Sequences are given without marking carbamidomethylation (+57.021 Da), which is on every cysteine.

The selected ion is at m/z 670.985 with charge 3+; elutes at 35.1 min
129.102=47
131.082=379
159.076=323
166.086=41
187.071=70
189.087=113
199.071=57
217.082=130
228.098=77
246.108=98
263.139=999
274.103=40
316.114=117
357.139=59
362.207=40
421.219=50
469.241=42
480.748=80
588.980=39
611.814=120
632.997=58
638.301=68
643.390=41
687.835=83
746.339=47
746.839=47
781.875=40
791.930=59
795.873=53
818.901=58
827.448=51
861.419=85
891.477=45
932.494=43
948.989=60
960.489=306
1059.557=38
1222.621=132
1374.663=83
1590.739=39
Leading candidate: SASEGEEVPQDKAPSHVPF (very likely, 90%)
Intensity explained: 68%
Cleavages seen: 7 of 18
Protein: Apoptosis-inducing factor 1, mitochondrial (AIFM1, O95831)
Position in protein: 116-134
Species: Homo sapiens
Measured neutral mass: 2009.933 Da
Stretches of unproven order: S1-A2, G5-V8, P9-H16
Annotation:
- a2, 131.082
- b2, 159.076
- y1, 166.086
- internal-EG, 187.071
- internal-SE-CO, 189.087
- internal-SE-H2O, 199.071
- internal-SE, 217.082
- b3-H2O, 228.098
- b3, 246.108
- y2, 263.139
- internal-SEG, 274.103
- internal-EGE, 316.114
- b4-H2O, 357.139
- y3, 362.207
- internal-PSHV, 421.219
- internal-PQDK, 469.241
- y11 2+, 611.814
- y14-NH3 2+, 781.875
- y15 2+, 818.901
- y11, 1222.621

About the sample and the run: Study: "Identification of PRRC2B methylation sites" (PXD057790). Sampled organism(s): Homo sapiens. Experimental condition: strain: HEK 293T; extract: chymotrypsin digest. Enzyme used for proteolysis: chymotrypsin. For these measurements the instrument was Q Exactive and fragmentation was done by HCD.